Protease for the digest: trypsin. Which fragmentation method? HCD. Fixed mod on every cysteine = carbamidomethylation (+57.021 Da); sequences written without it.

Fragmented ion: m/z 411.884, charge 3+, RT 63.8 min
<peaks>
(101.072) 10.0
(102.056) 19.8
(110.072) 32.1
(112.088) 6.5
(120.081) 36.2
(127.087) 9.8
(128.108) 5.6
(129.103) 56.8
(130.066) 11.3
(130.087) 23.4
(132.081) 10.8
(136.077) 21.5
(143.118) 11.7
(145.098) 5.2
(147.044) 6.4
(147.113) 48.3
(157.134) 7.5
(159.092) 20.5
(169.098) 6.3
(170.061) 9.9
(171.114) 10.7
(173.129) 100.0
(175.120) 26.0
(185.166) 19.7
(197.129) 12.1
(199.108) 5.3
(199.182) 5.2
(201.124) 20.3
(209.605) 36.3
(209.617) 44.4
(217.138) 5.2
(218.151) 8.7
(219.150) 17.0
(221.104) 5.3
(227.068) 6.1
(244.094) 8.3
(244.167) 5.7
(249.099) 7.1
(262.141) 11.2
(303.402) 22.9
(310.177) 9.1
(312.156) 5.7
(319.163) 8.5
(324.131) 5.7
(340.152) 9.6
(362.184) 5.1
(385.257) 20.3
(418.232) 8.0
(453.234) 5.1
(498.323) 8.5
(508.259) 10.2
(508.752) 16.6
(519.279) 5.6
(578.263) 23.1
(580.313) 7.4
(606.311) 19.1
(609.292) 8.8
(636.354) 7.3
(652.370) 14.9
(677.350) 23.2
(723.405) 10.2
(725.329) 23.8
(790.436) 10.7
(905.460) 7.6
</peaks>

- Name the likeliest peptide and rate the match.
  SLQDLASKEDK (99%)

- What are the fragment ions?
  173.129: a(2), 129.103: y(1)-H2O, 147.113: y(1), 130.087: y(1)-NH3, 677.350: y(6), 201.124: b(2), 102.056: E immonium, 606.311: y(5), 508.752: y(9)-NH3 2+, 262.141: y(2), 790.436: y(7), 508.259: y(9)-H2O 2+, 101.072: Q immonium, 905.460: y(8), 312.156: b(3)-NH3, 519.279: y(4), 453.234: y(8) 2+

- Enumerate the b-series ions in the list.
  b2.

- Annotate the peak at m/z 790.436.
  m/z 790.436 is assigned as y(7), that is, the last 7 residues (LASKEDK), charge 1+.